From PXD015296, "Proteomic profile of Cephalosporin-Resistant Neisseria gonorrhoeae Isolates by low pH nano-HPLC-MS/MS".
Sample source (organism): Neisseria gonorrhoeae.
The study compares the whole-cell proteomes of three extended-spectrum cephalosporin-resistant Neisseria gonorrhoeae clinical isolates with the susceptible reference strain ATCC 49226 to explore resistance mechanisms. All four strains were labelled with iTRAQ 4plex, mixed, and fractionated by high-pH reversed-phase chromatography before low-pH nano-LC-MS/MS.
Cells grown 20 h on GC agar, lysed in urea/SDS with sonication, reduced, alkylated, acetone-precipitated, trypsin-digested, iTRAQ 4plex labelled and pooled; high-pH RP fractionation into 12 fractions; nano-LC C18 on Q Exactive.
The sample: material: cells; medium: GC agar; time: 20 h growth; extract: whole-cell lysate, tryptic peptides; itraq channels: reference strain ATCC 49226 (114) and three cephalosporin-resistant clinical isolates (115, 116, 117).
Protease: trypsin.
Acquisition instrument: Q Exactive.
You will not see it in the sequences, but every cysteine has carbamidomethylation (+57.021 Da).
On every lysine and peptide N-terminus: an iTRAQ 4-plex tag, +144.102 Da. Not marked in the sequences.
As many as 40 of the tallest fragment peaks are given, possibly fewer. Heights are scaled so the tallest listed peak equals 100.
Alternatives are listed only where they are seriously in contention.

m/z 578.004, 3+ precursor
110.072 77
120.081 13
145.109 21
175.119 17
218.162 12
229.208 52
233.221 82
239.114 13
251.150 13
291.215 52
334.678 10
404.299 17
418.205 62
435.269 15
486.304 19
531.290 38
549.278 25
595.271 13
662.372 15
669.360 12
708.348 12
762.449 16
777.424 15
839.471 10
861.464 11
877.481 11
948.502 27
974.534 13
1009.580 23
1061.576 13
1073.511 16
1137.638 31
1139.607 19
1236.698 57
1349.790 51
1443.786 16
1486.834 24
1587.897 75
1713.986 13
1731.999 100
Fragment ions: 291.215 = y1 +K | 404.299 = y2 +L | 839.471 = y6 | 1009.580 = y8 +AV | 1137.638 = y9 +Q | 1236.698 = y10 +V | 1349.790 = y11 +L | 1486.834 = y12 +H | 218.162 = a1 | 1731.999 = prec | 110.072 = imm. H | 145.109 = tag ion
Sequence: THLVQAVGNELLK with a sodium ion in place of a proton (+21.982 Da); the site is not settled, fairly confident, 90%
Species: Neisseria gonorrhoeae
Measured neutral mass: 1730.990 Da